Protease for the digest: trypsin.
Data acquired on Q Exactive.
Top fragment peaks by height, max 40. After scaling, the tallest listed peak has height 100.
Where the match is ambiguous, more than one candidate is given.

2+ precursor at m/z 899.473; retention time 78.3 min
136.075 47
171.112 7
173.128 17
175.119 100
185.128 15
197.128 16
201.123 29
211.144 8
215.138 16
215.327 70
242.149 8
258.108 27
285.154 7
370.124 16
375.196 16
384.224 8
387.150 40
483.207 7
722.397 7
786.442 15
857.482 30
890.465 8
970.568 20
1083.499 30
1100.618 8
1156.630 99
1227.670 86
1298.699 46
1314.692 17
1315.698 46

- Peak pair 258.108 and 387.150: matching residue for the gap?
  gap=129.042; residue=glutamate (E); residue mass=129.043

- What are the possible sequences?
  QEELAAGELAQALVAER - almost certain, 99%

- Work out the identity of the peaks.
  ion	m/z
y1	175.12
y3	375.20
y7	786.44
y8	857.48
y9	970.57
y11	1156.63
y12	1227.67
y13	1298.70
b2	258.11
b3	387.15
b3-NH3	370.12
b4-NH3	483.21
parent-H2O++	890.47
internal VA	171.11
internal LA	185.13
internal LAQA	384.22

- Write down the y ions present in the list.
  y1, y3, y7, y8, y9, y11, y12 and y13.

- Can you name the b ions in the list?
  b2 and b3.